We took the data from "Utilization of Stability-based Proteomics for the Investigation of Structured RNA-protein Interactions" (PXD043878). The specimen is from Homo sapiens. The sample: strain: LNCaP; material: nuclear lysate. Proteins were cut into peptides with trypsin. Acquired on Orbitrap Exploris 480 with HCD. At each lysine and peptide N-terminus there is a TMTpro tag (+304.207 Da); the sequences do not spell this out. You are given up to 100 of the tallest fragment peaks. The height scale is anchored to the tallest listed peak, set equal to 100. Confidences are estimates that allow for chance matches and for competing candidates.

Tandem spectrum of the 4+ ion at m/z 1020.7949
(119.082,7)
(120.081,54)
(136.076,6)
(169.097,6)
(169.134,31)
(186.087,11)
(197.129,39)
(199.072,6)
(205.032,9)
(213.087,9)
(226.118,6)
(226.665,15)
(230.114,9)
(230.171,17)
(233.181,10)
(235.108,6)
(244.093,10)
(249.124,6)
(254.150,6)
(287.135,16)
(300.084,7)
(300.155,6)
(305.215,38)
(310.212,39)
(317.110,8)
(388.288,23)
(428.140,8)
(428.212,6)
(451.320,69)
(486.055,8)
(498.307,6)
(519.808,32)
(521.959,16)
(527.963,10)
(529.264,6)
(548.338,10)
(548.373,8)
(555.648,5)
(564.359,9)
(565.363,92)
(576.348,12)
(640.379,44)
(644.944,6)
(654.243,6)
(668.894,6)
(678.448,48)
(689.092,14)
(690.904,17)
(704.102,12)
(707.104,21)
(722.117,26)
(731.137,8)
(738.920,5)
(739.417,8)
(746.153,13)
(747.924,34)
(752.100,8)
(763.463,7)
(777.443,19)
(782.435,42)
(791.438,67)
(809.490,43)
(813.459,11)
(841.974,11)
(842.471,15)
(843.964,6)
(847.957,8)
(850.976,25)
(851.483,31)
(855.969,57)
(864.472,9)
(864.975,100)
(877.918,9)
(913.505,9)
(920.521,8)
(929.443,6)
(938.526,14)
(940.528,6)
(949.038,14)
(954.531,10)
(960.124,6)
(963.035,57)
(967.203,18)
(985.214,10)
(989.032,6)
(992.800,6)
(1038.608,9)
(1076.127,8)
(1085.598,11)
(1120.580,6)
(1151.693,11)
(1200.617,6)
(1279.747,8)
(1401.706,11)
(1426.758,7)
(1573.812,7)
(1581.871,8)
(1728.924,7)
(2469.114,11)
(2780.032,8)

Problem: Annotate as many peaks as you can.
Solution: 120.08 -> immonium F, 169.13 -> int PV-CO, 186.09 -> int QG, 197.13 -> int PV, 230.11 -> int QT, 235.11 -> int SF, 287.14 -> int TQG, 300.16 -> int GLE, 305.22 -> intact tag, 310.21 -> int PVL, 317.11 -> int SND, 428.21 -> int QGLE, 451.32 -> y1, 519.81 -> b4 2+, 548.34 -> y2-NH3, 565.36 -> y2, 576.35 -> b5 2+, 640.38 -> b6 2+, 678.45 -> y3, 690.90 -> b7 2+, 738.92 -> b8-H2O 2+, 739.42 -> b8-NH3 2+, 747.92 -> b8 2+, 782.44 -> b9-H2O 2+, 791.44 -> b9 2+, 809.49 -> y4, 855.97 -> b10-H2O 2+, 864.98 -> b10 2+, 913.51 -> b11 2+, 920.52 -> y5-H2O, 938.53 -> y5, 954.53 -> b12-NH3 2+, 963.04 -> b12 2+, 1038.61 -> b4, 1076.13 -> b14 2+, 1085.60 -> y6, 1151.69 -> b5, 1200.62 -> y7, 1279.75 -> b6, 1401.71 -> y9, 1581.87 -> b9

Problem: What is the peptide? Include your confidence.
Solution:
#1 GKEDLQTNSFPVLLTQGLESNDFEMLNK | 0.99

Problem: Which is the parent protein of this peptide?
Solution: WD repeat-containing protein 43 (WDR43, Q15061), residues 453 to 480.